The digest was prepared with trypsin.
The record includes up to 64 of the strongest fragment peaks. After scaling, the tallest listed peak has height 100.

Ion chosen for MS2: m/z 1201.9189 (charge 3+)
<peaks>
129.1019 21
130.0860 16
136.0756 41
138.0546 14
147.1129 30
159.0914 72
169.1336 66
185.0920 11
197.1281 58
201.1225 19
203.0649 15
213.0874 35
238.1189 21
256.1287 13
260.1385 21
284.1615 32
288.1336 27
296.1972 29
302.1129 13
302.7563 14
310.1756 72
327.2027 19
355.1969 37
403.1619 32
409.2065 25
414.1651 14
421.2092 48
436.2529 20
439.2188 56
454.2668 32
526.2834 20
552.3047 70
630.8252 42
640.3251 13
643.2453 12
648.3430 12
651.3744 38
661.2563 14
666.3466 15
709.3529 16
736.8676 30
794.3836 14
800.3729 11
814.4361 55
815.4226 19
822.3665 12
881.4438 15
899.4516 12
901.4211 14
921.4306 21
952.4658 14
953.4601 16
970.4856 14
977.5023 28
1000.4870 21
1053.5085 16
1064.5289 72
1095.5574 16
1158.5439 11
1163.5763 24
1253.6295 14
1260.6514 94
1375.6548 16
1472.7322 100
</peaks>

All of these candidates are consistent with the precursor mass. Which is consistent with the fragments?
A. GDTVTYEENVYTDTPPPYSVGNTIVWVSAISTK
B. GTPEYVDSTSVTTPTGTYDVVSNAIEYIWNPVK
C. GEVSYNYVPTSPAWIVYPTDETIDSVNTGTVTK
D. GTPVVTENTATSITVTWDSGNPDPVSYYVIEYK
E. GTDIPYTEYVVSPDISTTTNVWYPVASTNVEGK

GTPVVTENTATSITVTWDSGNPDPVSYYVIEYK, choice D. How many b and y ions match? 1 for A, 2 for B, 2 for C, 17 for D and 1 for E.

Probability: 0.99
Assignments:
129.1019 y1-H2O
130.0860 y1-NH3
136.0756 immonium Y
147.1129 y1
159.0914 immonium W
169.1336 int PV-CO
185.0920 int PD-CO
197.1281 int PV
201.1225 int VT
203.0649 int DS
213.0874 int PD
238.1189 b3-H2O
256.1287 b3
260.1385 int TW-CO
284.1615 int PVS
288.1336 int TW
296.1972 int PVV
302.1129 int WD
310.1756 y2
327.2027 a4
355.1969 b4
403.1619 int TWD
409.2065 int PDPV
414.1651 int SYY
421.2092 y3-H2O
436.2529 b5-H2O
439.2188 y3
454.2668 b5
526.2834 int PVVTE
552.3047 y4
630.8252 y10++
651.3744 y5
666.3466 b7-H2O
709.3529 int PVSYYV
736.8676 y12++
814.4361 y6
881.4438 b9-H2O
899.4516 b9
952.4658 b10-H2O
953.4601 b10-NH3
970.4856 b10
977.5023 y7
1053.5085 b11-H2O
1064.5289 y8
1253.6295 b13-H2O
1260.6514 y10
1472.7322 y12